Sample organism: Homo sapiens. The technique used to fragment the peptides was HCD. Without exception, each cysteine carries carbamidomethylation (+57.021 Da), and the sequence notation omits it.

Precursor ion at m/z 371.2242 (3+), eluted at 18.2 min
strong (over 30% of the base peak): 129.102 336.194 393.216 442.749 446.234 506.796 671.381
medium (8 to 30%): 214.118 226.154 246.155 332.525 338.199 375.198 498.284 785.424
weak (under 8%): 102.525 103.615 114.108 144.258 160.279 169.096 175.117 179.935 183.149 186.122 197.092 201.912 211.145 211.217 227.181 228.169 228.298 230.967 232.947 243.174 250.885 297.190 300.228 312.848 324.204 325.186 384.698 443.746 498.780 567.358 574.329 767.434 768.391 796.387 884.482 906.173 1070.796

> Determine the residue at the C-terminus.
It is arginine (R).

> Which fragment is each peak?
y1 = 175.12 | y2 = 246.16 | y3 = 375.20 | y4 = 446.23 | y5 = 574.33 | y6 = 671.38 | y6^2+ = 336.19 | y7 = 785.42 | y7^2+ = 393.22 | y8^2+ = 442.75 | y9^2+ = 506.80 | y9^3+ = 338.20 | b2 = 228.17 | y7-NH3 = 768.39 | y7-NH3^2+ = 384.70 | y9-NH3^2+ = 498.28 | b2-NH3 = 211.15 | int VN-CO = 186.12 | int VN = 214.12 | int PK = 226.15 | int PKA = 297.19

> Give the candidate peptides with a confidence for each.
VKVNPKAEAR 0.99